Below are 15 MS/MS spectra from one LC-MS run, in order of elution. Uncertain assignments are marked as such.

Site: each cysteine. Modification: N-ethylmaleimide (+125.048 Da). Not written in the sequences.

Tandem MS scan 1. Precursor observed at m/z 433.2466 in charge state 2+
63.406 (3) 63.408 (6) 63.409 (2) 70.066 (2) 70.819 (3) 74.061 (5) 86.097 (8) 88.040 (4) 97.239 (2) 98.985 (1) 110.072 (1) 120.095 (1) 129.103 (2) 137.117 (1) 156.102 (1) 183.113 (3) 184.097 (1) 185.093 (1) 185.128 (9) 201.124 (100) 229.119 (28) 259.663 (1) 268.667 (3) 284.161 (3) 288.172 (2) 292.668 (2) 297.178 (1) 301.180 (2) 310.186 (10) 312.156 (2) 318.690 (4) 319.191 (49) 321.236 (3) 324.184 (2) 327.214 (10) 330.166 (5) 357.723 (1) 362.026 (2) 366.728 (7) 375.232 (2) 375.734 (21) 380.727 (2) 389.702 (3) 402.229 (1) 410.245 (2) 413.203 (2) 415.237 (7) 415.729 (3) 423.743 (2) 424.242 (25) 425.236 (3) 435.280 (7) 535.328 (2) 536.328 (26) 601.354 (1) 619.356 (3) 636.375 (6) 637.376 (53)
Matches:
  DLTTNK[+8.0142]R[+10.0083]: 99%
Elemental formula: C22[13C]12H62N6[15N]6O13
Intensity explained: 79%
Interpreted peaks: {"185.128": "y1", "321.236": "y2", "435.280": "y3", "536.328": "y4", "268.667": "y4^2", "637.376": "y5", "319.191": "y5^2", "375.734": "y6^2", "229.119": "b2", "330.166": "b3", "259.663": "y4-H2O^2", "310.186": "y5-H2O^2", "366.728": "y6-H2O^2", "312.156": "b3-H2O", "413.203": "b4-H2O", "88.040": "a1", "201.124": "a2", "424.242": "precursor-H2O^2", "74.061": "immonium T", "86.097": "immonium L/I"}

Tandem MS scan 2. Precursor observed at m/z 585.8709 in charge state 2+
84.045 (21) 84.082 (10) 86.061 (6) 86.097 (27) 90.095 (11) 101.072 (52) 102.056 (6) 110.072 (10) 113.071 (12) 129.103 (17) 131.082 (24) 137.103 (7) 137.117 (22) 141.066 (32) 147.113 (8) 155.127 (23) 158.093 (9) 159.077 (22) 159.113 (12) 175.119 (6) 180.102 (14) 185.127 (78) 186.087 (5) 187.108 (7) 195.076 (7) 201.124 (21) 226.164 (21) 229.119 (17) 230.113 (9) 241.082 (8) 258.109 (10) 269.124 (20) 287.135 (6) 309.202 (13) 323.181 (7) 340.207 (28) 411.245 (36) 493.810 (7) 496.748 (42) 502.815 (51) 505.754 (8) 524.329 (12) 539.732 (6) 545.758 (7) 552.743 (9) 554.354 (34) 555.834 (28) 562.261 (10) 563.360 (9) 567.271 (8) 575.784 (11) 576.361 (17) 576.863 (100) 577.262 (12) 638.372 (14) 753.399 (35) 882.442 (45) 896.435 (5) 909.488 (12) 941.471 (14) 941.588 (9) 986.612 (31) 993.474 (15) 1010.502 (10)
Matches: unknown

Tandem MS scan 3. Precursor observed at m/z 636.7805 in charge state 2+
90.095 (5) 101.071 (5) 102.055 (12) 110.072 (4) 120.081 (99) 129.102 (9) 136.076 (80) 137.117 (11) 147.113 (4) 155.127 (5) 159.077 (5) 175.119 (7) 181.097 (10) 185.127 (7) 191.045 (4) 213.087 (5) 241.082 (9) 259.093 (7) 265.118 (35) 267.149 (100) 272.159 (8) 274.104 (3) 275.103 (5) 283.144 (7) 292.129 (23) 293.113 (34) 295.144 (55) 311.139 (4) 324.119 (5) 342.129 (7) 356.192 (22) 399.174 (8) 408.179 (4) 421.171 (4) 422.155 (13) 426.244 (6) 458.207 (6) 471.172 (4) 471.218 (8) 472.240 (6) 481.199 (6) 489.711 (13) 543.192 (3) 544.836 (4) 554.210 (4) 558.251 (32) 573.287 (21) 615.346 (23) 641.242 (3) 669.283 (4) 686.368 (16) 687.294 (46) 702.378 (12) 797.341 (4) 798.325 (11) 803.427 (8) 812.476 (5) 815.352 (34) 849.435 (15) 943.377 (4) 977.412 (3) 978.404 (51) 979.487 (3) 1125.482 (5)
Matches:
  FFYQESDGGGR[+10.0083]: 99%
Elemental formula: C50[13C]6H75N11[15N]4O19
Intensity explained: 61%
Interpreted peaks: {"185.127": "y1", "356.192": "y4", "471.218": "y5", "558.251": "y6", "687.294": "y7", "815.352": "y8", "408.179": "y8^2", "489.711": "y9^2", "1125.482": "y10", "295.144": "b2", "458.207": "b3", "669.283": "y7-H2O", "797.341": "y8-H2O", "798.325": "y8-NH3", "399.174": "y8-H2O^2", "481.199": "y9-NH3^2", "267.149": "a2", "283.144": "internal FY-CO", "292.129": "internal YQ", "311.139": "internal FY", "421.171": "internal YQE", "101.071": "immonium Q", "102.055": "immonium E", "120.081": "immonium F", "136.076": "immonium Y"}

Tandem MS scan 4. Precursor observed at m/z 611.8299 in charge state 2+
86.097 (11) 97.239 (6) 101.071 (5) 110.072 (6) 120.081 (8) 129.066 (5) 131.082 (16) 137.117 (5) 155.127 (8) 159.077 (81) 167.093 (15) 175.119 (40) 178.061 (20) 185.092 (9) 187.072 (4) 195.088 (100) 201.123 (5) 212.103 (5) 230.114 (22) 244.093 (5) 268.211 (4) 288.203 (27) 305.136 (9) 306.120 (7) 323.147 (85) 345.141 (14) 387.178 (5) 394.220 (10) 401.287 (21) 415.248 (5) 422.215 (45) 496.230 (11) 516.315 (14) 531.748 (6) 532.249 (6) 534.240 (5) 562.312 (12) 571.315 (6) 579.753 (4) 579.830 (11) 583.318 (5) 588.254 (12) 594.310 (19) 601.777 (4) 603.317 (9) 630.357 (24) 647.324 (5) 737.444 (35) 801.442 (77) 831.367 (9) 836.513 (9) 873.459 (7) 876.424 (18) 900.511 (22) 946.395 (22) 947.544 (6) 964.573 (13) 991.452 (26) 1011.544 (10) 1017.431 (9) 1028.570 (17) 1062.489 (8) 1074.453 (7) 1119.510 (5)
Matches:
  GHQVPAAFM[+15.9949]IK[+8.0142]: 99%
Elemental formula: C49[13C]6H87N13[15N]2O14S
Intensity explained: 52%
Interpreted peaks: {"155.127": "y1", "268.211": "y2", "415.248": "y3", "562.312": "y4", "801.442": "y7", "900.511": "y8", "1028.570": "y9", "583.318": "y10^2", "195.088": "b2", "323.147": "b3", "422.215": "b4", "137.117": "y1-H2O", "737.444": "y7-CH4SO", "836.513": "y8-CH4SO", "964.573": "y9-CH4SO", "1011.544": "y9-NH3", "305.136": "b3-H2O", "306.120": "b3-NH3", "167.093": "a2", "394.220": "a4", "579.830": "precursor-CH4SO^2", "603.317": "precursor-NH3^2", "534.240": "internal PAAFM[+15.9949]", "647.324": "internal PAAFM[+15.9949]I", "86.097": "immonium L/I", "101.071": "immonium Q", "110.072": "immonium H", "120.081": "immonium F"}

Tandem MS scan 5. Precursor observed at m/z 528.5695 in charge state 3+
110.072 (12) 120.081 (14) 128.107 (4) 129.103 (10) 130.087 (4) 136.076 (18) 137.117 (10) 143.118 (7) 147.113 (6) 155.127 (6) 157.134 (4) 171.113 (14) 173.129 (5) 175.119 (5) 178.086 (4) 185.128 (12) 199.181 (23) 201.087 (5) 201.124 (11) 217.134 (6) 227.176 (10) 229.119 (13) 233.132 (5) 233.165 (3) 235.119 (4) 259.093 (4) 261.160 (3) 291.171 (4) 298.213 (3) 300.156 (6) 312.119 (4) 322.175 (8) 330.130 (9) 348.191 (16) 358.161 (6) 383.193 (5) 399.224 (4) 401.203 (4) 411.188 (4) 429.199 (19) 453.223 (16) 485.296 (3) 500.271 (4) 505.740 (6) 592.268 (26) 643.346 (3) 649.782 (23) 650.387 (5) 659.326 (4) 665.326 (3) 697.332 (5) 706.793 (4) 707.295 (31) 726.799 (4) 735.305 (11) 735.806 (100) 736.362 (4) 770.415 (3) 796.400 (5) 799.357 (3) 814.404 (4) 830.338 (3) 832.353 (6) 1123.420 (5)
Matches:
  LGDDYDFDR[+10.0083]EYR[+10.0083]: 99%
Elemental formula: C56[13C]12H94N10[15N]8O25
Intensity explained: 50%
Interpreted peaks: {"185.128": "y1", "348.191": "y2", "643.346": "y4", "322.175": "y4^2", "453.223": "y6^2", "592.268": "y8^2", "649.782": "y9^2", "707.295": "y10^2", "735.806": "y11^2", "171.113": "b2", "726.799": "y11-H2O^2", "143.118": "a2", "411.188": "internal DR[+10.0083]E", "120.081": "immonium F", "136.076": "immonium Y"}

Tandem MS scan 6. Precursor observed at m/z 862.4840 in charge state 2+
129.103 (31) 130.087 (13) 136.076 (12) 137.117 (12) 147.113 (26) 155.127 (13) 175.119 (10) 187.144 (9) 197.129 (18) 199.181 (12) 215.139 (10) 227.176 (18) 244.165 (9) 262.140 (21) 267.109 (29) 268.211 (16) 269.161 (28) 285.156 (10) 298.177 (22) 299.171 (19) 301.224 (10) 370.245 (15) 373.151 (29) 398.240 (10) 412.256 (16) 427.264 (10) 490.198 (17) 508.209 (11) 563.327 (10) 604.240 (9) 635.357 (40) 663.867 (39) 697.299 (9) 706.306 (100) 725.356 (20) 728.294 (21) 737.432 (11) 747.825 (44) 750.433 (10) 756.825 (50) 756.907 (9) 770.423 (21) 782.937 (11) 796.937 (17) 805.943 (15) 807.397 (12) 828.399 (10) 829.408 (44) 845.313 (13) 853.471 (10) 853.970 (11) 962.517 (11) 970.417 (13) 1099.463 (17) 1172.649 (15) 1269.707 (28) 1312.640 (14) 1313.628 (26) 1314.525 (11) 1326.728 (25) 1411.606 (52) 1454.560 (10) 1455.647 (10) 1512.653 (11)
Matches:
  LAGGVGPPLTK[+8.0142]PNSSAHL: 99%
Elemental formula: C70[13C]6H126N20[15N]2O23
Intensity explained: 27%
Interpreted peaks: {"269.161": "y2", "725.356": "y7", "962.517": "y9", "1172.649": "y11", "1269.707": "y12", "635.357": "y12^2", "1326.728": "y13", "663.867": "y13^2", "770.423": "y16^2", "805.943": "y17^2", "299.171": "b4", "398.240": "b5", "796.937": "b17^2", "370.245": "a5", "853.471": "precursor-H2O^2", "853.970": "precursor-NH3^2", "285.156": "internal AGGV"}

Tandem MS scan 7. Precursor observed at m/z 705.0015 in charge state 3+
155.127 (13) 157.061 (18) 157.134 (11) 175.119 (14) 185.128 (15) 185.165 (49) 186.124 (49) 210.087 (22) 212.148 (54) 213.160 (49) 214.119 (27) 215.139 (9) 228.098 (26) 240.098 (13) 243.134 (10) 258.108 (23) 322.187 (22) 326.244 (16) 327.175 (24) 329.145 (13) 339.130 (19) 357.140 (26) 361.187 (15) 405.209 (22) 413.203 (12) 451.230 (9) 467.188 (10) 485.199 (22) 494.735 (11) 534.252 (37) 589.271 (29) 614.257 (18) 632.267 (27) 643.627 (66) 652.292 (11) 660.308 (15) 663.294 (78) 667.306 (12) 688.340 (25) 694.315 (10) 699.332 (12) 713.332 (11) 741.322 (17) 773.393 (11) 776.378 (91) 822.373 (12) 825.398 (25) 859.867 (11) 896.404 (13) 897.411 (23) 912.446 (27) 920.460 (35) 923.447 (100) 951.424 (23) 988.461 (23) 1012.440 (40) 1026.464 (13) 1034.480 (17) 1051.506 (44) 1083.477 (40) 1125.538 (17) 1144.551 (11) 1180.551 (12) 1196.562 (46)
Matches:
  LAHEQDQFGVYHVFDDGK[+8.0142]: 99%
Elemental formula: C89[13C]6H133N23[15N]2O30
Intensity explained: 28%
Interpreted peaks: {"155.127": "y1", "212.148": "y2", "327.175": "y3", "589.271": "y5", "688.340": "y6", "825.398": "y7", "413.203": "y7^2", "988.461": "y8", "494.735": "y8^2", "1144.551": "y10", "896.404": "y15^2", "643.627": "y16^3", "667.306": "y17^3", "185.128": "b2", "322.187": "b3", "451.230": "b4", "694.315": "b6", "822.373": "b7", "1026.464": "b9", "1125.538": "b10", "713.332": "b12^2", "951.424": "b16^2", "157.134": "a2"}

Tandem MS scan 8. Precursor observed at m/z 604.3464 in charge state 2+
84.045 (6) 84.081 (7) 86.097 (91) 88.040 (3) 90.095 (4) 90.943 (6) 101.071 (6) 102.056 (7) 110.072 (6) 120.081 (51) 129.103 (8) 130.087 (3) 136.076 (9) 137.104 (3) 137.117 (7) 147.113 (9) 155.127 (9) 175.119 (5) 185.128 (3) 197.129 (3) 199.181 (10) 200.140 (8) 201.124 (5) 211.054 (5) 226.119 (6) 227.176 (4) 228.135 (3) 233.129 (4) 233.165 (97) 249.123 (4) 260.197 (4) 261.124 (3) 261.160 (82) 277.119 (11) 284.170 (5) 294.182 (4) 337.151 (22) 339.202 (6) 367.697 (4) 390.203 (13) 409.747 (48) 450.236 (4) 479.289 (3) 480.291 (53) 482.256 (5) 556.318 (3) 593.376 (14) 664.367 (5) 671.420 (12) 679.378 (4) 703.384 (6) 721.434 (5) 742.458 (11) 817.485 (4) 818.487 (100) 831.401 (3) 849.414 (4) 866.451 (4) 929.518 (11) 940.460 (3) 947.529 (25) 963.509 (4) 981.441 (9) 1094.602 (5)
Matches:
  LFEPQLPVEK[+8.0142]: 99%
Elemental formula: C51[13C]6H90N10[15N]2O16
Intensity explained: 75%
Interpreted peaks: {"155.127": "y1", "284.170": "y2", "480.291": "y4", "593.376": "y5", "721.434": "y6", "818.487": "y7", "409.747": "y7^2", "947.529": "y8", "1094.602": "y9", "261.160": "b2", "390.203": "b3", "137.117": "y1-H2O", "929.518": "y8-H2O", "233.165": "a2", "197.129": "internal PV", "226.119": "internal PQ", "249.123": "internal FE-CO", "277.119": "internal FE", "339.202": "internal PQL", "664.367": "internal PQLPVE", "84.045": "immonium E-H2O", "86.097": "immonium L/I", "101.071": "immonium Q", "102.056": "immonium E", "120.081": "immonium F"}

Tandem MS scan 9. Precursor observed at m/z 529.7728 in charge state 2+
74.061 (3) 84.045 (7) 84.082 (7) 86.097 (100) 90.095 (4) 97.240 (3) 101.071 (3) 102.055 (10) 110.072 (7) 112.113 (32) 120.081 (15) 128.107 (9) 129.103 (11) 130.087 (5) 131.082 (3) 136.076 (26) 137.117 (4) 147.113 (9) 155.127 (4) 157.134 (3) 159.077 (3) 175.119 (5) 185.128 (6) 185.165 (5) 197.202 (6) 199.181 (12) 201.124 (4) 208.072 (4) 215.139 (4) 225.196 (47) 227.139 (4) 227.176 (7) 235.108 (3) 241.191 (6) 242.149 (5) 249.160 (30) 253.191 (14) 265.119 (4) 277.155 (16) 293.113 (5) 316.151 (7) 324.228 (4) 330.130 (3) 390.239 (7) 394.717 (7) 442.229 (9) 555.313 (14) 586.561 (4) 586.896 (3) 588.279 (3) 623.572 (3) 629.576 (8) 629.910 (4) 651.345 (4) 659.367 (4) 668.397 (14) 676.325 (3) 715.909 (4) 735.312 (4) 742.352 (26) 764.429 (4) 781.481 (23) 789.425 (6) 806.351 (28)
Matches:
  [+26.0157]-IIAM[+15.9949]YYSR: 30%
Interpreted peaks: {"175.119": "y1", "588.279": "y4", "735.312": "y5", "806.351": "y6", "253.191": "b2", "324.228": "b3", "742.352": "y6-CH4SO", "112.113": "a1", "225.196": "a2", "157.134": "internal IA-CO", "185.128": "internal IA", "86.097": "immonium L/I", "136.076": "immonium Y"}

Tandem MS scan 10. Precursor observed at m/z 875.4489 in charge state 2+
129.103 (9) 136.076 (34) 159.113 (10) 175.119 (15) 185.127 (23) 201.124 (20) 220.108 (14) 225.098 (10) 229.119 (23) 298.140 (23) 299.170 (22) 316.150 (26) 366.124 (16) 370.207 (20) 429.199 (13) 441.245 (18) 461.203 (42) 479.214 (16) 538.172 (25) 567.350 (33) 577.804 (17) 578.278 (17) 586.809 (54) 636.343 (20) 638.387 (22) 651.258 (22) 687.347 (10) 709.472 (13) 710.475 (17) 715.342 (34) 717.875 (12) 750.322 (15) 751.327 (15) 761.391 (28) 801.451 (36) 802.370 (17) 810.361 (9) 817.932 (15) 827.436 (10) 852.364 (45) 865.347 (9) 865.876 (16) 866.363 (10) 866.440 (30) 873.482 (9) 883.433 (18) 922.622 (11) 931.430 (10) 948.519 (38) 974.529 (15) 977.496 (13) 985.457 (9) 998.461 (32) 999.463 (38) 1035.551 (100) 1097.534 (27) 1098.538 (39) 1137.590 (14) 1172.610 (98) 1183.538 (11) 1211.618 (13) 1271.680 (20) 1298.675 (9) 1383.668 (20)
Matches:
  DISYVHSFYAPLTAR[+10.0083]: 99%
Elemental formula: C75[13C]6H118N16[15N]4O23
Intensity explained: 58%
Interpreted peaks: {"185.127": "y1", "567.350": "y5", "638.387": "y6", "801.451": "y7", "948.519": "y8", "1035.551": "y9", "1172.610": "y10", "586.809": "y10^2", "1271.680": "y11", "636.343": "y11^2", "717.875": "y12^2", "761.391": "y13^2", "817.932": "y14^2", "229.119": "b2", "316.150": "b3", "479.214": "b4", "578.278": "b5", "715.342": "b6", "802.370": "b7", "1183.538": "b10", "577.804": "y10-H2O^2", "298.140": "b3-H2O", "461.203": "b4-H2O", "931.430": "b8-H2O", "201.124": "a2", "687.347": "a6", "866.440": "precursor-H2O^2", "225.098": "internal HS", "136.076": "immonium Y"}

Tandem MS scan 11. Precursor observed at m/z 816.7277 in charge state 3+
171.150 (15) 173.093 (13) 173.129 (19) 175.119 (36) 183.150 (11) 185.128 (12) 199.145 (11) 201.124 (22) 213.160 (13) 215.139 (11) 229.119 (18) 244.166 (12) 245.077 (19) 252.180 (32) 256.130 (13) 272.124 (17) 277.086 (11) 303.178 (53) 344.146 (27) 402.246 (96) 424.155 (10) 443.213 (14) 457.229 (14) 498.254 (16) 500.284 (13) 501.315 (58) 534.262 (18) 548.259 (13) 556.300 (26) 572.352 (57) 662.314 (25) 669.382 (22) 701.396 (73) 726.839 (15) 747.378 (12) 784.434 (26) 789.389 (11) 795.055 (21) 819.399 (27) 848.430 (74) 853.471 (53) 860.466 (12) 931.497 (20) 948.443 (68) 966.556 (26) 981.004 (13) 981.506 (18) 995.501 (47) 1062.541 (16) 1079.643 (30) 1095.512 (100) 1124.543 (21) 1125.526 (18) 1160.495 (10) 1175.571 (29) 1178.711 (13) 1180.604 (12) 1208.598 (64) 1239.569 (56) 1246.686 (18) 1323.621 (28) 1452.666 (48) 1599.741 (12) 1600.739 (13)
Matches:
  VVGREYDEFIDEFM[+15.9949]EAVVQR selected as M+1: 99%
Elemental formula: C108H163N27O36S
Intensity explained: 69%
Interpreted peaks: {"175.119": "y1", "303.178": "y2", "402.246": "y3", "501.315": "y4", "572.352": "y5", "701.396": "y6", "848.430": "y7", "995.501": "y8", "498.254": "y8^2", "1124.543": "y9", "1239.569": "y10", "199.145": "b2", "819.399": "b7", "948.443": "b8", "1095.512": "b9", "548.259": "b9^2", "1208.598": "b10", "1323.621": "b11", "662.314": "b11^2", "1452.666": "b12", "726.839": "b12^2", "1599.741": "b13", "784.434": "y7-CH4SO", "931.497": "y8-CH4SO", "1175.571": "y10-CH4SO", "171.150": "a2", "1180.604": "a10", "795.055": "precursor-CH4SO^3", "201.124": "internal ID-CO", "229.119": "internal ID", "245.077": "internal DE", "277.086": "internal M[+15.9949]E", "424.155": "internal EFM[+15.9949]", "1600.739": "b13 13C"}

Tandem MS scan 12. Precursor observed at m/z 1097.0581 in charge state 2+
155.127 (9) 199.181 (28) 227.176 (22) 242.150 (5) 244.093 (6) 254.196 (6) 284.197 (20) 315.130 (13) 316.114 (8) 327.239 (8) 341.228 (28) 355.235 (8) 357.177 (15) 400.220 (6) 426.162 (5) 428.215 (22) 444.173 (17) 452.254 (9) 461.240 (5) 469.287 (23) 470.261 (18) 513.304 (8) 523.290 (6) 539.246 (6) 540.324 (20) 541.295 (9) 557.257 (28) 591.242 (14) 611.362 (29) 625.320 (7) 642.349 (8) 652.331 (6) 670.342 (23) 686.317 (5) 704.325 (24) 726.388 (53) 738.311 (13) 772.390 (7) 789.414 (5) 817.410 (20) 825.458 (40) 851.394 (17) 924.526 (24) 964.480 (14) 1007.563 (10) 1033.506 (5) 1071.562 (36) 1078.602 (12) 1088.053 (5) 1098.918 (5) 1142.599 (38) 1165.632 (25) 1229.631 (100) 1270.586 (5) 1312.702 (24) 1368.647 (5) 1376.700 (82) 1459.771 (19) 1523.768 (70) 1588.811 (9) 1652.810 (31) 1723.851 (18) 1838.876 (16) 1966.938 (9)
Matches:
  IIGADAEFFSAM[+15.9949]VVDAAQSVK[+8.0142]: 99%
Elemental formula: C91[13C]6H153N21[15N]2O32S
Intensity explained: 84%
Interpreted peaks: {"155.127": "y1", "254.196": "y2", "341.228": "y3", "469.287": "y4", "540.324": "y5", "611.362": "y6", "726.388": "y7", "825.458": "y8", "924.526": "y9", "1071.562": "y10", "1142.599": "y11", "1229.631": "y12", "1376.700": "y13", "1523.768": "y14", "1652.810": "y15", "1723.851": "y16", "1838.876": "y17", "1966.938": "y19", "227.176": "b2", "284.197": "b3", "355.235": "b4", "470.261": "b5", "541.295": "b6", "670.342": "b7", "817.410": "b8", "964.480": "b9", "1368.647": "b13", "1007.563": "y10-CH4SO", "1078.602": "y11-CH4SO", "1165.632": "y12-CH4SO", "1312.702": "y13-CH4SO", "1459.771": "y14-CH4SO", "1588.811": "y15-CH4SO", "452.254": "b5-H2O", "523.290": "b6-H2O", "652.331": "b7-H2O", "1033.506": "b10-H2O", "199.181": "a2", "327.239": "a4", "513.304": "a6", "642.349": "a7", "789.414": "a8", "1088.053": "precursor-H2O^2", "242.150": "internal IGA", "244.093": "internal GAD", "315.130": "internal GADA", "316.114": "internal DAE", "357.177": "internal IGAD"}

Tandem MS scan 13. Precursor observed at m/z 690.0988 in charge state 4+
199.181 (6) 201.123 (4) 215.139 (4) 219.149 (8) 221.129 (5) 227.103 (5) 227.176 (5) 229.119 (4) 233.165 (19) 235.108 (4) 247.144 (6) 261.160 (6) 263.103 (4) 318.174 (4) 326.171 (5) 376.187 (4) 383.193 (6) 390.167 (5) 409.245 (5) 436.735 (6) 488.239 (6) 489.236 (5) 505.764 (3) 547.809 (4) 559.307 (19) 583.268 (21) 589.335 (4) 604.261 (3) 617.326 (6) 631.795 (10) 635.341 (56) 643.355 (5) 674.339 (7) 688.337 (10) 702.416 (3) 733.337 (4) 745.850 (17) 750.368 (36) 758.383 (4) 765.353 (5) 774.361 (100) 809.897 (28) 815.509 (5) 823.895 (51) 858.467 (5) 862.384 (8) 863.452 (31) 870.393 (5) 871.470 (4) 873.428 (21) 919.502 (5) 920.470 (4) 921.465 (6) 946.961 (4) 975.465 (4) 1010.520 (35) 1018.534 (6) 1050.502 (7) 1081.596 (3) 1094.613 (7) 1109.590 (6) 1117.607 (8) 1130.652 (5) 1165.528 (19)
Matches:
  DFVDHVTHVDPIDGVVFIDPEYVK selected as M+2: 99%
Elemental formula: C128H187N29O39
Intensity explained: 74%
Interpreted peaks: {"409.245": "y3", "635.341": "y5", "318.174": "y5^2", "750.368": "y6", "863.452": "y7", "1010.520": "y8", "505.764": "y8^2", "1109.590": "y9", "263.103": "b2", "1050.502": "b9", "1165.528": "b10", "583.268": "b10^2", "631.795": "b11^2", "688.337": "b12^2", "745.850": "b13^2", "774.361": "b14^2", "823.895": "b15^2", "873.428": "b16^2", "946.961": "b17^2", "617.326": "y5-H2O", "733.337": "y6-NH3", "765.353": "b14-H2O^2", "235.108": "a2", "201.123": "internal VT", "219.149": "internal FV-CO", "227.103": "internal PE", "229.119": "internal ID", "233.165": "internal FI-CO", "247.144": "internal FV", "261.160": "internal FI", "326.171": "internal DPI", "376.187": "internal FID", "383.193": "internal PIDG", "390.167": "internal PEY", "489.236": "internal PEYV"}

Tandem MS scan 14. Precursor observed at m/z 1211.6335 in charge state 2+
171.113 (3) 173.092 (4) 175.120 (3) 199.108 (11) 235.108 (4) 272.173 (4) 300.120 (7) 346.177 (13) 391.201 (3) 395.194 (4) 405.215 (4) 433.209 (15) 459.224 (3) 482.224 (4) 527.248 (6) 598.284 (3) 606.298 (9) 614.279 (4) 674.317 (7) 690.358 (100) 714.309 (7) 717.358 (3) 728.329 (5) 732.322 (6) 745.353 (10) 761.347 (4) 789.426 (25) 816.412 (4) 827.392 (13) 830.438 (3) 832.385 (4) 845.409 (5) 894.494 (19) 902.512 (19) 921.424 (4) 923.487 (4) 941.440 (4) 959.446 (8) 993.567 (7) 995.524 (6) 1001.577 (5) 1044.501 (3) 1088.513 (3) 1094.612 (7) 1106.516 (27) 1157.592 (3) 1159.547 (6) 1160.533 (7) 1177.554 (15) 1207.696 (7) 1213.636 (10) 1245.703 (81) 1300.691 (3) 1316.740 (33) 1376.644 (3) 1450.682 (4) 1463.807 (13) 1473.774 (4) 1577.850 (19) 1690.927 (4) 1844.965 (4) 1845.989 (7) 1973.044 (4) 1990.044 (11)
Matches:
  [+26.0157]-TAFSPDSLNFAPFVLVPSSFPR: 85%
Intensity explained: 75%
Interpreted peaks: {"175.120": "y1", "272.173": "y2", "690.358": "y6", "789.426": "y7", "902.512": "y8", "1001.577": "y9", "1245.703": "y11", "1316.740": "y12", "1463.807": "y13", "1577.850": "y14", "1690.927": "y15", "1990.044": "y18", "995.524": "y18^2", "199.108": "b2", "346.177": "b3", "433.209": "b4", "732.322": "b7", "845.409": "b8", "959.446": "b9", "1106.516": "b10", "1177.554": "b11", "714.309": "b7-H2O", "827.392": "b8-H2O", "941.440": "b9-H2O", "1088.513": "b10-H2O", "1159.547": "b11-H2O", "1160.533": "b11-NH3", "171.113": "a2", "405.215": "a4", "235.108": "internal FS", "300.120": "internal SPD", "527.248": "internal PDSLN", "674.317": "internal PDSLNF"}

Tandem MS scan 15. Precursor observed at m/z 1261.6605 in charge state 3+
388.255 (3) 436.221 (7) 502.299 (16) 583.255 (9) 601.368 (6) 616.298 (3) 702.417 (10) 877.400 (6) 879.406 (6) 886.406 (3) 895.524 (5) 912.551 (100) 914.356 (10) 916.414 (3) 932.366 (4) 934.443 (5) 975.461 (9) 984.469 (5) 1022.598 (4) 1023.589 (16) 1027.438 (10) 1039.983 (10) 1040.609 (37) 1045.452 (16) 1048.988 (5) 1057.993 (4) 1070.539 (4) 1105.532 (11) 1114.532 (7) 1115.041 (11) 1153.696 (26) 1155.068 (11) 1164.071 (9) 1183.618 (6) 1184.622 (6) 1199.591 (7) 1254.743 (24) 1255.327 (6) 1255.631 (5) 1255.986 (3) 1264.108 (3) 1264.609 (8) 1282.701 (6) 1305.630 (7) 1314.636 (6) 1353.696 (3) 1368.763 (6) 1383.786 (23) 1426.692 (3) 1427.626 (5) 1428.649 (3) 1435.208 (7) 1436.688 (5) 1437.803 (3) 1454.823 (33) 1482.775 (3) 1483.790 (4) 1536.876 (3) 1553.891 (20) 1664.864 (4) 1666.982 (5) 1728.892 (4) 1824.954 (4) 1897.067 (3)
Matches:
  EPVGAM[+15.9949]SEDLPADVTKDLTEIVAETLQPLTVNQIK selected as M+2: 99%
Elemental formula: C164H274N40O59S
Intensity explained: 84%
Interpreted peaks: {"388.255": "y3", "502.299": "y4", "601.368": "y5", "702.417": "y6", "912.551": "y8", "1040.609": "y9", "1153.696": "y10", "1254.743": "y11", "1383.786": "y12", "1454.823": "y13", "1553.891": "y14", "1666.982": "y15", "1897.067": "y17", "1368.763": "y25^2", "932.366": "b9", "1045.452": "b10", "1427.626": "b14", "886.406": "b17^2", "1057.993": "b20^2", "1114.532": "b21^2", "1164.071": "b22^2", "1199.591": "b23^2", "1264.108": "b24^2", "1314.636": "b25^2", "1435.208": "b27^2", "895.524": "y8-NH3", "1022.598": "y9-H2O", "1023.589": "y9-NH3", "1437.803": "y13-NH3", "1536.876": "y14-NH3", "436.221": "b5-H2O", "583.255": "b6-H2O", "914.356": "b9-H2O", "1027.438": "b10-H2O", "877.400": "b17-H2O^2", "934.443": "b18-NH3^2", "984.469": "b19-H2O^2", "1048.988": "b20-H2O^2", "1105.532": "b21-H2O^2", "1155.068": "b22-H2O^2", "1305.630": "b25-H2O^2", "1426.692": "b27-NH3^2", "1115.041": "b21^2 13C", "1264.609": "b24^2 13C"}

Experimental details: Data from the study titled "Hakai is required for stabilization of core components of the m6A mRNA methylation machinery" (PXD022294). Biological source: Drosophila melanogaster. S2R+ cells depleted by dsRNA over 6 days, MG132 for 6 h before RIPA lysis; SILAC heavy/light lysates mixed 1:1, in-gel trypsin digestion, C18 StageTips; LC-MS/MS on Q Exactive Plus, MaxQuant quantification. Sample conditions: strain: S2R+; material: cells; silac mix: Hakai knockdown (heavy) vs lacZ control knockdown (light), forward. The peptides result from digestion with trypsin. The instrument in this experiment was Q Exactive Plus; ions were fragmented by HCD.